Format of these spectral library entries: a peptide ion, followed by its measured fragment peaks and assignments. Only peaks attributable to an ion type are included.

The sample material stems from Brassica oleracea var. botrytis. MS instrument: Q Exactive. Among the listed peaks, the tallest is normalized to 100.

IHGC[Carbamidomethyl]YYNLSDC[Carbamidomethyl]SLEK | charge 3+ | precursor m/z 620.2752
<peaks>
  129.102 -- 42 [y1-H2O+]
  136.075 -- 100 [immonium Y]
  147.113 -- 10 [y1+]
  251.150 -- 19 [b2+]
  258.145 -- 17 [y2-H2O+]
  363.095 -- 15 [int. SDC[Carbamidomethyl]]
  468.196 -- 10 [b4+]
  476.272 -- 8 [y4+]
  603.279 -- 16 [a5+]
  631.263 -- 42 [b5+]
  636.301 -- 24 [y5+]
  751.325 -- 37 [y6+]
  794.330 -- 11 [b6+]
  838.359 -- 72 [y7+]
  908.369 -- 44 [b7+]
  951.445 -- 22 [y8+]
  1065.492 -- 10 [y9+]
</peaks>
Chance of being right: 99%

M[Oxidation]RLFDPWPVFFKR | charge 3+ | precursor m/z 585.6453
<peaks>
  159.091 -- 75 [immonium W]
  169.134 -- 20 [int. PV-CO]
  175.119 -- 27 [y1+]
  197.128 -- 12 [int. PV]
  256.143 -- 13 [int. PW-CO]
  284.139 -- 9 [int. PW]
  397.238 -- 32 [y6++]
  450.281 -- 6 [y3+]
  597.350 -- 21 [y4+]
  615.323 -- 28 [b5-CH4SO+]
  679.322 -- 67 [b5+]
  696.413 -- 15 [y5+]
  712.371 -- 8 [b6-CH4SO+]
  776.379 -- 24 [b6+]
  793.471 -- 100 [y6+]
  962.458 -- 12 [b7+]
</peaks>
Chance of being right: 99%

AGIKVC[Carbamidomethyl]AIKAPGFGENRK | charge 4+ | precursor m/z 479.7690
<peaks>
  302.163 -- 31 [y5++]
  331.145 -- 11 [int. VC[Carbamidomethyl]A]
  354.215 -- 19 [int. KAPG]
  375.697 -- 12 [y6++]
  404.209 -- 17 [y7++]
  417.255 -- 36 [y3+]
  452.735 -- 100 [y8++]
  469.309 -- 16 [b5+]
  498.291 -- 39 [b10-NH3++]
  546.296 -- 13 [y4+]
  552.301 -- 20 [y10++]
  552.803 -- 21 [y10++ 13C]
  558.974 -- 31 [y15+++]
  583.840 -- 14 [b12++]
  603.318 -- 72 [y5+]
  615.679 -- 13 [y17+++]
  700.384 -- 28 [b7+]
  807.410 -- 46 [y7+]
  813.462 -- 20 [b8+]
  904.462 -- 50 [y8+]
  975.497 -- 20 [y9+]
</peaks>
Chance of being right: 99%

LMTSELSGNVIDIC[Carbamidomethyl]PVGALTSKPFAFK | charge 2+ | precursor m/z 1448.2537
<peaks>
  217.136 -- 7 [a2+]
  245.131 -- 11 [b2+]
  294.181 -- 8 [y2+]
  300.118 -- 6 [int. TSE-H2O]
  316.166 -- 10 [int. PFA]
  318.129 -- 7 [int. TSE]
  330.166 -- 9 [int. SEL]
  346.180 -- 7 [b3+]
  358.172 -- 6 [int. SGNV]
  365.218 -- 10 [y3+]
  415.202 -- 6 [b4-H2O+]
  431.214 -- 12 [int. TSEL]
  463.235 -- 6 [int. PFAF]
  562.254 -- 19 [b5+]
  609.339 -- 94 [y5+]
  657.326 -- 11 [b6-H2O+]
  675.338 -- 12 [b6+]
  737.437 -- 19 [y6+]
  744.362 -- 8 [b7-H2O+]
  762.371 -- 7 [b7+]
  824.467 -- 22 [y7+]
  915.429 -- 9 [b9-H2O+]
  916.411 -- 10 [b9-NH3+]
  925.513 -- 33 [y8+]
  933.432 -- 15 [b9+]
  1014.492 -- 16 [b10-H2O+]
  1015.481 -- 14 [b10-NH3+]
  1032.503 -- 50 [b10+]
  1038.597 -- 24 [y9+]
  1109.633 -- 12 [y10+]
  1111.090 -- 7 [y21++]
  1127.572 -- 6 [b11-H2O+]
  1145.586 -- 11 [b11+]
  1166.657 -- 47 [y11+]
  1243.595 -- 6 [b12-NH3+]
  1260.614 -- 18 [b12+]
  1326.198 -- 6 [y25++]
  1362.778 -- 100 [y13+]
  1373.698 -- 8 [b13+]
  1439.253 -- 9 [precursor-H2O++]
  1505.780 -- 8 [y14-NH3+]
  1522.809 -- 94 [y14+]
  1635.893 -- 52 [y15+]
  1750.920 -- 81 [y16+]
  1864.006 -- 69 [y17+]
  1963.076 -- 21 [y18+]
  1964.052 -- 10 [y18+ 13C]
  2077.116 -- 11 [y19+]
  2134.139 -- 24 [y20+]
  2221.163 -- 30 [y21+]
  2334.259 -- 8 [y22+]
</peaks>
Chance of being right: 99%

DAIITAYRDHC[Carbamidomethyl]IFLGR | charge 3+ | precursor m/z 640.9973
<peaks>
  136.075 -- 5 [immonium Y]
  159.076 -- 19 [a2+]
  175.119 -- 10 [y1+]
  185.130 -- 4 [int. AI]
  187.071 -- 21 [b2+]
  233.162 -- 3 [int. IF-CO]
  261.157 -- 4 [int. IF]
  272.159 -- 8 [a3+]
  300.155 -- 24 [b3+]
  541.279 -- 6 [y13+++]
  668.829 -- 8 [y10++]
  704.347 -- 15 [y11++]
  704.854 -- 16 [y11++ 13C]
  746.361 -- 8 [y12-NH3++]
  746.860 -- 10 [y12-NH3++ 13C]
  754.872 -- 100 [y12++]
  765.409 -- 8 [y6+]
  802.415 -- 7 [y13-H2O++]
  811.416 -- 85 [y13++]
  867.957 -- 16 [y14++]
  868.460 -- 20 [y14++ 13C]
  902.463 -- 8 [y7+]
  1017.484 -- 6 [y8+]
</peaks>
Chance of being right: 99%

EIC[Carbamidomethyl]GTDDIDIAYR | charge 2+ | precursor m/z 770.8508
<peaks>
  133.043 -- 84 [immonium C(cam)]
  175.119 -- 27 [y1+]
  201.123 -- 22 [int. DI-CO]
  215.139 -- 100 [a2+]
  218.060 -- 16 [int. C[Carbamidomethyl]G]
  225.122 -- 12 [b2-H2O+]
  229.116 -- 12 [int. DI]
  243.133 -- 20 [b2+]
  301.096 -- 9 [int. C[Carbamidomethyl]GT-H2O]
  319.108 -- 19 [int. C[Carbamidomethyl]GT]
  385.153 -- 26 [b3-H2O+]
  409.219 -- 61 [y3+]
  434.131 -- 12 [int. C[Carbamidomethyl]GTD]
  522.302 -- 52 [y4+]
  637.330 -- 47 [y5+]
  640.778 -- 20 [y11-H2O++]
  641.289 -- 9 [y11-H2O++ 13C]
  750.418 -- 39 [y6+]
  865.439 -- 45 [y7+]
  980.472 -- 65 [y8+]
  1063.496 -- 10 [y9-H2O+]
  1138.537 -- 85 [y10+]
  1139.526 -- 26 [y10+ 13C]
  1281.529 -- 13 [y11-NH3+]
  1298.561 -- 52 [y11+]
</peaks>
Chance of being right: 99%